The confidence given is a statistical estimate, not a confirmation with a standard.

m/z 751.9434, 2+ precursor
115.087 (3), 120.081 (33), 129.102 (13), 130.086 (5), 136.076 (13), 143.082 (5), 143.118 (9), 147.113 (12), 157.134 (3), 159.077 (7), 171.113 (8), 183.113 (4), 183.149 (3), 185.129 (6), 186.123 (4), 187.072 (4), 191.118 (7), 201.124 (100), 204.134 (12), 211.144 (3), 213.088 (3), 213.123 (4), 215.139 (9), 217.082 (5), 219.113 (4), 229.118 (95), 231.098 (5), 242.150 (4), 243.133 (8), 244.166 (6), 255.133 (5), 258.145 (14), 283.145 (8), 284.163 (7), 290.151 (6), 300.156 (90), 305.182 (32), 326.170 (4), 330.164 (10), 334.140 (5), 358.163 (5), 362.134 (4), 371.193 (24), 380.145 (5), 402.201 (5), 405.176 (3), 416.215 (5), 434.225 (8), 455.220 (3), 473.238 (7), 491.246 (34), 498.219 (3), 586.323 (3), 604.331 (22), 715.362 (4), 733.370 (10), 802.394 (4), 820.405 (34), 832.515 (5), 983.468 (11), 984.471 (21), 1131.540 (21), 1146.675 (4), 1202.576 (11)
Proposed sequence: SAVVNSITTSLGLLK (90%)
Elemental formula: C66H119N17O22
Theoretical neutral mass: 1501.8716 Da
Bond coverage: 5 of 14
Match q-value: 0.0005
Measured neutral mass: 1501.872 Da
Residues whose order the peaks leave open: S1-A2, N5-I7, T8-L14
Peak identities:
ion	m/z
b3	258.145
y1-H2O	129.102
y1	147.113
b2	159.077
y1-NH3	130.086
y8	832.515
y11	1146.675

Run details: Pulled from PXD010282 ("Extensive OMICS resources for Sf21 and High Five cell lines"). Species listed for the study: Spodoptera frugiperda and Trichoplusia ni. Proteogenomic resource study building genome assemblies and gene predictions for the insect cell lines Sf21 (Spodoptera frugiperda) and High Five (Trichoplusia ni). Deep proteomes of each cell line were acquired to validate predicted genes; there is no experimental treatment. Sample details: strain: Sf21; material: cells; extract: tryptic peptides, high pH reversed-phase prefractionated; method: MaxQuant Andromeda peak list, HCD FTMS. Protein cleavage by trypsin. The software merged each recognised isotope cluster into one peak at charge 1.